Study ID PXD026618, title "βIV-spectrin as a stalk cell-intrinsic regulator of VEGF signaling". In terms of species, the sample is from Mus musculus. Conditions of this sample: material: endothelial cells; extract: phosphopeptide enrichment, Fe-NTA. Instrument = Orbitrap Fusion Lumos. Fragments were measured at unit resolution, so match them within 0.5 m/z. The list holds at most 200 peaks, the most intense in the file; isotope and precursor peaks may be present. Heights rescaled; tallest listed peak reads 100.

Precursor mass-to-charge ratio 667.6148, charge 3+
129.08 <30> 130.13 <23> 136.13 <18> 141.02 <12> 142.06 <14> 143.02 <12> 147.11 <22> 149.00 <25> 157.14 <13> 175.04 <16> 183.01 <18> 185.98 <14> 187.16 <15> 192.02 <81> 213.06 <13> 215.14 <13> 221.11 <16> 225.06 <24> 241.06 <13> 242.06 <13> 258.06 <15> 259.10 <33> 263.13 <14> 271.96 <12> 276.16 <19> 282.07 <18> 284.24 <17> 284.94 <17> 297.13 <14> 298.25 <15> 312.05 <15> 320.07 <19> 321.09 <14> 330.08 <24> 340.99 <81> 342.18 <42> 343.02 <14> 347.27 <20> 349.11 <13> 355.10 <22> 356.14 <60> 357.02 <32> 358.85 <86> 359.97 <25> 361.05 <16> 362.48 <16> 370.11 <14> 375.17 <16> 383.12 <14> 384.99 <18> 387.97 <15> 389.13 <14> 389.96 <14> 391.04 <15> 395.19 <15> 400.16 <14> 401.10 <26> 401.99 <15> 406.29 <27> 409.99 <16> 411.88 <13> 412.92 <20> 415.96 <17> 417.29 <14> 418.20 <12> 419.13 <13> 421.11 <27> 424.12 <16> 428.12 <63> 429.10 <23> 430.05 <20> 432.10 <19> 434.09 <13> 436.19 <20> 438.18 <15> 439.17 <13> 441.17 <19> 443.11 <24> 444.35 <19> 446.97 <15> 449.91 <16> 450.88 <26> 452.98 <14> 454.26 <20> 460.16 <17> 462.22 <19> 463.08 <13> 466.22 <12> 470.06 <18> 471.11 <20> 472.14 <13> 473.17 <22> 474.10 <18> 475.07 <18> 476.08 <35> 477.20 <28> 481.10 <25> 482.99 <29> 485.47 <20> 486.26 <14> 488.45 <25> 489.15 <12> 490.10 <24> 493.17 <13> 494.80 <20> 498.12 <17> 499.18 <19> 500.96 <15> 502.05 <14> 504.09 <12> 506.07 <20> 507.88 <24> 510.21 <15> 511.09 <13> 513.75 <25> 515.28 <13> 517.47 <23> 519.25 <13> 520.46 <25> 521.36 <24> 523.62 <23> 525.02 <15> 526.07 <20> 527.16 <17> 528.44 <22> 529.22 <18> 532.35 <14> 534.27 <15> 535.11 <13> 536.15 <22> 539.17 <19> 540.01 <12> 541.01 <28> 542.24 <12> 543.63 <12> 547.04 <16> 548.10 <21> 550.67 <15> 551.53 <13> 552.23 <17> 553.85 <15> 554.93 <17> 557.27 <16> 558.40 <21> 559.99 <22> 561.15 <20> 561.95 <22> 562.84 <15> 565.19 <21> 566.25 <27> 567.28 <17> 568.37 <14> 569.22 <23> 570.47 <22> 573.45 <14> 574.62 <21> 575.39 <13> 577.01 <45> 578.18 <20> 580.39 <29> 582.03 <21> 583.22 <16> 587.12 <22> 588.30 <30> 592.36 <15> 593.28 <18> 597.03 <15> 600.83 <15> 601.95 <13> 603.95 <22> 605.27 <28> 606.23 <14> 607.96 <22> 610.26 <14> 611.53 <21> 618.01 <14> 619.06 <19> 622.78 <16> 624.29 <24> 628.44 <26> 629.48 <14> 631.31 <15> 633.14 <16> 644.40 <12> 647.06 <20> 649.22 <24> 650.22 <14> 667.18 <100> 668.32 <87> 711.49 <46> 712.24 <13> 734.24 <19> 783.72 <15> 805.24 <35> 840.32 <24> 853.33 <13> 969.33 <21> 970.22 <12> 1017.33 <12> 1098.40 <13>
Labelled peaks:
m/z 476.08: y4+
m/z 605.27: y5+ +E
m/z 734.24: y6+ +E
m/z 805.24: y7+ +A
m/z 532.35: y9++ +EE
m/z 428.12: b4+
m/z 534.27: b9++
m/z 356.14: b7-H3PO4++
m/z 421.11: b8-H3PO4++
m/z 129.08: a1+
m/z 429.10: b4+ M+1
m/z 606.23: y5+ M+1
Likeliest peptide: RSLAVS(ph)DEEEAEEEAEK
Probability: 99%
Lower-ranked matches: none
Elemental formula: C77H126N21O39P | Theoretical neutral mass: 1999.8259 Da | Mass error: -1.7 ppm | Bonds covered: 7 of 16 | From protein: ATPase MORC2A (Morc2a, Q69ZX6) | Location: 736-752 | Species: Mus musculus | Neutral mass: 1999.823 Da | Stretches of unproven order: R1-A4, V5-E8, E14-K17